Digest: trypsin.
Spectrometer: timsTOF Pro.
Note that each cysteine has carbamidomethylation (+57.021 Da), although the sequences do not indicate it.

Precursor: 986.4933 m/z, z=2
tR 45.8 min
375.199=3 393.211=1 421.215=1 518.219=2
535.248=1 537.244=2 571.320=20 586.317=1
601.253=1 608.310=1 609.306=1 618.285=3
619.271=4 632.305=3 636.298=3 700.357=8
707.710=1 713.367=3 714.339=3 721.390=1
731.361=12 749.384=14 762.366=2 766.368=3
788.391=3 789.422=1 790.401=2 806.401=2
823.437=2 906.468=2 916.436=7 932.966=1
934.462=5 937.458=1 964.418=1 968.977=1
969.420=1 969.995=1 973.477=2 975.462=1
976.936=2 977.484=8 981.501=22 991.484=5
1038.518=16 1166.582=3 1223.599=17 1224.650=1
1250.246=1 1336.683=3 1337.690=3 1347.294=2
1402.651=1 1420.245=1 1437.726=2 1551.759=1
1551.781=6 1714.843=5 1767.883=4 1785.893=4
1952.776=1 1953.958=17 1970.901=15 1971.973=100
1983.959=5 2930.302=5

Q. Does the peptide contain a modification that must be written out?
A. No modification to report.

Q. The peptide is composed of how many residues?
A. Its length is 19 residues.

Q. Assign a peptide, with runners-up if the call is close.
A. VSAYNTIGQGPPSEPVEAR
Posterior probability: 99%
Runners-up: none

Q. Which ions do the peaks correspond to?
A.
| m/z | ion |
|---|---|
| 375.199 | y3 |
| 393.211 | a4 |
| 421.215 | b4 |
| 518.219 | b5-NH3 |
| 535.248 | b5 |
| 571.320 | y5 |
| 618.285 | b6-H2O |
| 619.271 | b6-NH3 |
| 636.298 | b6 |
| 700.357 | y6 |
| 721.390 | a7 |
| 731.361 | b7-H2O |
| 749.384 | b7 |
| 788.391 | b8-H2O |
| 806.401 | b8 |
| 906.468 | a9 |
| 934.462 | b9 |
| 973.477 | b10-H2O |
| 977.484 | prec-H2O^2 |
| 981.501 | y9 |
| 991.484 | b10 |
| 1038.518 | y10 |
| 1166.582 | y11 |
| 1223.599 | y12 |
| 1336.683 | y13 |
| 1337.690 | y13 isotope |
| 1437.726 | y14 |
| 1551.781 | y15 |
| 1714.843 | y16 |
| 1767.883 | y17-H2O |
| 1785.893 | y17 |
| 1971.973 | prec |

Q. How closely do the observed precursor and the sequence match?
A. Referenced to the computed m/z of 986.4922, the error is +1.2 ppm.